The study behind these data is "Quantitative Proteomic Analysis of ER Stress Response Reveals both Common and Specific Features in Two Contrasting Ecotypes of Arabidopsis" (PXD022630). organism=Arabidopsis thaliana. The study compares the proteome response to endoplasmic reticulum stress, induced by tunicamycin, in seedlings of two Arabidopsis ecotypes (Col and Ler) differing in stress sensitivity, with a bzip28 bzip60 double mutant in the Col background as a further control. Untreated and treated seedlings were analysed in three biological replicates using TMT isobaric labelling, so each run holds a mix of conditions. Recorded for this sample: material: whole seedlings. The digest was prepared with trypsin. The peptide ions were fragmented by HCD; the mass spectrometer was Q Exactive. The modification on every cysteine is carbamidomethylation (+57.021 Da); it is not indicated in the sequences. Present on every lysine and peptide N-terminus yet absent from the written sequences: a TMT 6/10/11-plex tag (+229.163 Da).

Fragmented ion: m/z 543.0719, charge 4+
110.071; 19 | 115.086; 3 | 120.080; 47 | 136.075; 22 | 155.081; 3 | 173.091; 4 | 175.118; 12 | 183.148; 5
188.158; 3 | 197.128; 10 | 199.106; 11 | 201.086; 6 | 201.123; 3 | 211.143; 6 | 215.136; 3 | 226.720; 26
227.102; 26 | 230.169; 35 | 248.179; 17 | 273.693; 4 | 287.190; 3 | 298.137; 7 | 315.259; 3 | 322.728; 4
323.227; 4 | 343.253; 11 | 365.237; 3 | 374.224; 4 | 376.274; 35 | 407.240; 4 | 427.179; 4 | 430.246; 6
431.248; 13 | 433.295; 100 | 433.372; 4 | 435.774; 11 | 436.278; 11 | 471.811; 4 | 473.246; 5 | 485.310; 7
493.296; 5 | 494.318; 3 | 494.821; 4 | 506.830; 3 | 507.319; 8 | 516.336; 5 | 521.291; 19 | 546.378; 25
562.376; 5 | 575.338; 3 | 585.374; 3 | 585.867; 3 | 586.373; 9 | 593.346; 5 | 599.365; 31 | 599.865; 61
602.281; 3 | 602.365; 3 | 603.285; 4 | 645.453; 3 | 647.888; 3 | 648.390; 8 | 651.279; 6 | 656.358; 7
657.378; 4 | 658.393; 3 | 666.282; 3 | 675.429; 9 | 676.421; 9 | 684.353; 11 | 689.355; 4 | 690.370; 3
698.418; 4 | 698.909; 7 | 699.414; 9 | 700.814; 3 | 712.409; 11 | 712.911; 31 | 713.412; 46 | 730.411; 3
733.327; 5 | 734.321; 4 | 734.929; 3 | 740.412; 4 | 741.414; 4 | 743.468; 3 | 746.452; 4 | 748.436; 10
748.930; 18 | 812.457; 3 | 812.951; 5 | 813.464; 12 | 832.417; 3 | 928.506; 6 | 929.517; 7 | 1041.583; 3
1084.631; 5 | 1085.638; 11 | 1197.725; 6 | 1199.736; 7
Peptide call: GKPEVDLPEAEIGK
Estimated confidence: confident
Next best: none
Modified residues: only the fixed ones | Elemental formula: C89[13C]12H168N19[15N]3O29 | Theoretical neutral mass: 2168.2661 Da | Precursor error: -3.5 ppm | Bond coverage: 12 of 13 | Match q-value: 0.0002 | Order not fixed by the main ion series: P3-E4
Matched peaks: 376.27 -> y1, 433.30 -> y2, 546.38 -> y3, 273.69 -> y3²⁺, 675.43 -> y4, 746.45 -> y5, 1085.64 -> y8, 287.19 -> b1, 322.73 -> b2²⁺, 435.77 -> b4²⁺, 485.31 -> b5²⁺, 1084.63 -> b6, 1197.73 -> b7, 599.37 -> b7²⁺, 647.89 -> b8²⁺, 712.41 -> b9²⁺, 812.46 -> b11²⁺, 658.39 -> y4-NH3, 298.14 -> int. PEA, 427.18 -> int. PEAE, 230.17 -> tag ion, 436.28 -> b4²⁺ 13C, 812.95 -> b11²⁺ 13C